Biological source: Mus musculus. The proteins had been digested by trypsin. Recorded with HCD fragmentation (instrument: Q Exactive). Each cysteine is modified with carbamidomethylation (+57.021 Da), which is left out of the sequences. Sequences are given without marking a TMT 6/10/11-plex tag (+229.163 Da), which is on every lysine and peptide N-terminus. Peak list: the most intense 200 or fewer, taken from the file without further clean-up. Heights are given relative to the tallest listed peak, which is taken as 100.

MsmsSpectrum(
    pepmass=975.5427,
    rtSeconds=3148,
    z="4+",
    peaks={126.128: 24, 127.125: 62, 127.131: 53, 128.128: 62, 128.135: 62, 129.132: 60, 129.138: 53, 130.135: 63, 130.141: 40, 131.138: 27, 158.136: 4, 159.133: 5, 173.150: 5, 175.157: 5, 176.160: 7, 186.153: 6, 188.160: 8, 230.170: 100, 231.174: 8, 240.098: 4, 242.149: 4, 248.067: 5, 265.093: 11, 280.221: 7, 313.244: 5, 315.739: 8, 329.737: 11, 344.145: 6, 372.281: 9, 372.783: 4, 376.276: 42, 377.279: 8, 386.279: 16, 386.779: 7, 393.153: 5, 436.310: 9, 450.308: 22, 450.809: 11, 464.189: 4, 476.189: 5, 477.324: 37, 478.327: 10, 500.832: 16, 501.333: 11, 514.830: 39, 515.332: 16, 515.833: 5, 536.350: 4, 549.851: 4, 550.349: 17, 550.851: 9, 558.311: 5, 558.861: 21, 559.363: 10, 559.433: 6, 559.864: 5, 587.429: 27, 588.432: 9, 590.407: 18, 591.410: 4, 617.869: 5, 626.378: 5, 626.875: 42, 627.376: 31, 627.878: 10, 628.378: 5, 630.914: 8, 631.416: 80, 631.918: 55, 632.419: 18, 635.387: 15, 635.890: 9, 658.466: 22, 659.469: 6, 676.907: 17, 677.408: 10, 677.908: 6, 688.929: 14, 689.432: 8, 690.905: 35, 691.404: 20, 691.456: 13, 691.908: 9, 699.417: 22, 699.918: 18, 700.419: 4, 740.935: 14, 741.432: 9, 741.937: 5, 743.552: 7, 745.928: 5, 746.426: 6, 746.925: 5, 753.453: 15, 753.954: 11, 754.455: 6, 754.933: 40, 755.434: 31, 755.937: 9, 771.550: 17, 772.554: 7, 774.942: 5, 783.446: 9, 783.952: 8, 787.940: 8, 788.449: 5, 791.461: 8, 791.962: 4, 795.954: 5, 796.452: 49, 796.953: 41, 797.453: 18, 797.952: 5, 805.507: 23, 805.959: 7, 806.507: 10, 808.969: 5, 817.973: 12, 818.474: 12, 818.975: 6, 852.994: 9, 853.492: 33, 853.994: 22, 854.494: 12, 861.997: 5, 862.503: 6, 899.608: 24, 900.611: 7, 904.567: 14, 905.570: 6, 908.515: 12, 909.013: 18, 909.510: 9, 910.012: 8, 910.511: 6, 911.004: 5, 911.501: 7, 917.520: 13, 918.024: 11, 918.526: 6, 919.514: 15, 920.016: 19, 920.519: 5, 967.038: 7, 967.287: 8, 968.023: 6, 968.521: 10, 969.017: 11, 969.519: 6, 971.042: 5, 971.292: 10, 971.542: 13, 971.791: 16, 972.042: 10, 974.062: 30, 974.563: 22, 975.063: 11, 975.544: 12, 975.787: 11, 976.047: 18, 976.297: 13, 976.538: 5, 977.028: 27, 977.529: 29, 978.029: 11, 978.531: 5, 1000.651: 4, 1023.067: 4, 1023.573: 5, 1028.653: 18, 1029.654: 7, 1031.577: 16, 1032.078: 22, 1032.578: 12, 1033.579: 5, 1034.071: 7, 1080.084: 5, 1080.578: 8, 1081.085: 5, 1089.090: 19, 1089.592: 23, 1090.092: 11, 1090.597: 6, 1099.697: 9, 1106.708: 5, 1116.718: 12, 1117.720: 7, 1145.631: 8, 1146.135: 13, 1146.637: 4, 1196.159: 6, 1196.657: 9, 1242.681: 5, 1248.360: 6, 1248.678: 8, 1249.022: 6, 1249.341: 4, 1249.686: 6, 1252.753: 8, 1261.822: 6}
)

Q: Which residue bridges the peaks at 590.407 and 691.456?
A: Delta = 101.049; match: threonine (T) (residue mass 101.048).

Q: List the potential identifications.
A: KALQEAH[+15.9949]QQTLDDLQAEEDKVNTLTK [90%]

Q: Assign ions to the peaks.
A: 230.170 -> cleaved tag, 631.416 -> y7^2, 130.135 -> reporter, 128.135 -> reporter, 128.128 -> reporter, 127.125 -> reporter, 129.132 -> reporter, 631.918 -> y7^2 isotope, 129.138 -> reporter, 127.131 -> reporter, 796.452 -> b10-H2O^2, 376.276 -> y1, 626.875 -> b7^2, 796.953 -> b10-H2O^2 isotope, 754.933 -> b9^2, 130.141 -> reporter, 514.830 -> b5^2, 477.324 -> y2, 690.905 -> b8^2, 853.492 -> y11^2, 755.434 -> b9^2 isotope, 627.376 -> b7^2 isotope, 587.429 -> b1, 131.138 -> reporter, 126.128 -> reporter, 899.608 -> b4, 1089.592 -> y15^2 isotope, 805.507 -> y5, 853.994 -> y11^2 isotope, 1032.078 -> y14^2 isotope, 450.308 -> b4^2, 658.466 -> b2, 691.404 -> b8^2 isotope, 920.016 -> b12^2 isotope, 1089.090 -> y15^2, 590.407 -> y3, 632.419 -> y7^2 2nd isotope, 797.453 -> b10-H2O^2 2nd isotope, 909.013 -> y12-NH3^2, 1028.653 -> b5, 771.550 -> b3, 550.349 -> b6^2, 515.332 -> b5^2 isotope, 971.791 -> p-NH3^4 2nd isotope, 1031.577 -> y14^2, 386.279 -> b3^2, 919.514 -> b12^2, 753.453 -> y9^2, 904.567 -> y6, 688.929 -> y8^2, 1146.135 -> y16^2 isotope, 971.542 -> p-NH3^4 isotope, 691.456 -> y4, 917.520 -> y12^2, 975.544 -> p^4, 817.973 -> y10^2, 818.474 -> y10^2 isotope, 854.494 -> y11^2 2nd isotope, 1032.578 -> y14^2 2nd isotope, 908.515 -> y12-H2O^2, 1090.092 -> y15^2 2nd isotope, 969.017 -> b13-NH3^2 isotope, 975.787 -> p^4 isotope, 753.954 -> y9^2 isotope, 329.737 -> b2^2, 450.809 -> b4^2 isotope, 918.024 -> y12^2 isotope, 806.507 -> y5 isotope, 478.327 -> y2 isotope, 971.292 -> p-NH3^4, 627.878 -> b7^2 2nd isotope, 968.521 -> b13-NH3^2, 972.042 -> p-NH3^4 3rd isotope, 588.432 -> b1 isotope, 909.510 -> y12-NH3^2 isotope, 550.851 -> b6^2 isotope, 852.994 -> b11-H2O^2, 691.908 -> b8^2 2nd isotope, 755.937 -> b9^2 2nd isotope, 1099.697 -> b6, 1196.657 -> y17^2 isotope, 1145.631 -> y16^2, 1252.753 -> b7, 231.174 -> cleaved tag isotope, 910.012 -> y12-NH3^2 2nd isotope, 689.432 -> y8^2 isotope, 1080.578 -> y15-H2O^2 isotope, 377.279 -> y1 isotope, 1029.654 -> b5 isotope, 900.611 -> b4 isotope, 386.779 -> b3^2 isotope, 772.554 -> b3 isotope, 743.552 -> a3, 818.975 -> y10^2 2nd isotope, 754.455 -> y9^2 2nd isotope, 344.145 -> internal-LDD, 659.469 -> b2 isotope, 746.426 -> b9-NH3^2, 910.511 -> y12-NH3^2 3rd isotope, 969.519 -> b13-NH3^2 2nd isotope, 918.526 -> y12^2 2nd isotope, 1090.597 -> y15^2 3rd isotope, 559.433 -> a1, 968.023 -> b13-H2O^2, 862.503 -> b11^2 isotope, 1196.159 -> y17^2, 1261.822 -> y7, 905.570 -> y6 isotope, 920.519 -> b12^2 2nd isotope, 1080.084 -> y15-H2O^2, 971.042 -> p-H2O^4, 1023.573 -> y14-NH3^2 isotope, 861.997 -> b11^2, 745.928 -> b9-H2O^2, 746.925 -> b9-NH3^2 isotope, 1081.085 -> y15-H2O^2 2nd isotope, 515.833 -> b5^2 2nd isotope, 808.969 -> y10-H2O^2, 628.378 -> b7^2 3rd isotope, 797.952 -> b10-H2O^2 3rd isotope, 617.869 -> b7-H2O^2, 1023.067 -> y14-NH3^2, 1000.651 -> a5, 242.149 -> internal-LQ, 1146.637 -> y16^2 2nd isotope, 591.410 -> y3 isotope